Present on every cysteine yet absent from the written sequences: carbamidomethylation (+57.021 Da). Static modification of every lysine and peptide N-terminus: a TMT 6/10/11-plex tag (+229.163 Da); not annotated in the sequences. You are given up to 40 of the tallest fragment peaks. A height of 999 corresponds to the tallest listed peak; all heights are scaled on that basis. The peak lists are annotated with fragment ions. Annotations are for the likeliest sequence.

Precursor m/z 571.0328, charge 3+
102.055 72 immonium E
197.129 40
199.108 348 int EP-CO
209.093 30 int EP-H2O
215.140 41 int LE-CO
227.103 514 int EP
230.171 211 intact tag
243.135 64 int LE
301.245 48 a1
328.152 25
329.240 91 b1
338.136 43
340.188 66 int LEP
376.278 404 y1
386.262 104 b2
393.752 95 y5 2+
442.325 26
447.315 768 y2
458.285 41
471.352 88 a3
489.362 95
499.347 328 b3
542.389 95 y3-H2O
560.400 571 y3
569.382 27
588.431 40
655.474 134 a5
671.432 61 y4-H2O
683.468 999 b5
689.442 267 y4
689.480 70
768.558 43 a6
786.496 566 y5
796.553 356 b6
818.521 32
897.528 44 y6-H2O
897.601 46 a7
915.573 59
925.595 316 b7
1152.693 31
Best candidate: VGLAILEPEIAK
Match probability: 0.99
PTMs: only the fixed ones
Molecular formula: C74[13C]8H141N15[15N]2O21
Monoisotopic mass: 1710.0697 Da
Precursor mass error: +4.0 ppm
Share of listed intensity explained: 93%
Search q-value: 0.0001
From protein: Corrinoid protein DSY3155 (DSY3155, Q24SP8)
Position in protein: 73-84
Species: Desulfitobacterium hafniense

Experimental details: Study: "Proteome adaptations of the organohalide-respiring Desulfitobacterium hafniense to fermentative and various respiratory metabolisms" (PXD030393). The sample was sourced from Desulfitobacterium hafniense DCB-2. For digestion, trypsin was used. Spectra were acquired by HCD fragmentation; the instrument was Orbitrap Fusion Lumos.